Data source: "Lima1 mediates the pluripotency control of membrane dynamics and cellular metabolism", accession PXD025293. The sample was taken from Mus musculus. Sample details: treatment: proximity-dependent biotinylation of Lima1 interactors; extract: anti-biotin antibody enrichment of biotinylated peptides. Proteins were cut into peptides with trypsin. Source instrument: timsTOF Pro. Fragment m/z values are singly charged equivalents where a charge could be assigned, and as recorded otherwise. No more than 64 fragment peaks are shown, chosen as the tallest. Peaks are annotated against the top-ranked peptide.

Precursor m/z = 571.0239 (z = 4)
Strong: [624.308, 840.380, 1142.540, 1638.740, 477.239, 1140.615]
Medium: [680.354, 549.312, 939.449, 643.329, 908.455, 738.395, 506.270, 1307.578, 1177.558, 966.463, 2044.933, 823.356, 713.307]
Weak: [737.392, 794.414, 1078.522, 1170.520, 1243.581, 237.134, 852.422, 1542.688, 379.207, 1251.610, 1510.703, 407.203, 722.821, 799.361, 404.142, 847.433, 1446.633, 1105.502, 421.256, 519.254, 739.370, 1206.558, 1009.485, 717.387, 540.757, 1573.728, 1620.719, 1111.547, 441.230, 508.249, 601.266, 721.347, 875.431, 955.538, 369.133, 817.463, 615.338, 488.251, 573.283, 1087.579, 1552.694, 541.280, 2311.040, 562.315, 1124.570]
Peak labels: b2 (237.134) | int. HC[Carbamidomethyl]A (369.133) | int. PTAH (407.203) | y3 (421.256) | b5 (506.270) | y4 (549.312) | a6 (615.338) | b6 (643.329) | y5 (680.354) | b13^2 (721.347) | y11^2 (722.821) | y6-17 (823.356) | y6 (840.380) | y7 (939.449) | b10 (1111.547) | y9 (1170.520) | y10 (1307.578) | y13 (1638.740) | y17 (2044.933)
Best candidate: HVPTAHPPHHC[Carbamidomethyl]AVC[Carbamidomethyl]MQFVR [0.99]
Molecular formula: C99H149N33O24S3 | Precursor mass error: +2.2 ppm | Backbone bonds with an ion: 11 of 18 | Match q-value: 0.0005 | Neutral mass: 2280.066 Da | Stretches of unproven order: H1-V2, P3-A5, C11-A12, F17-R19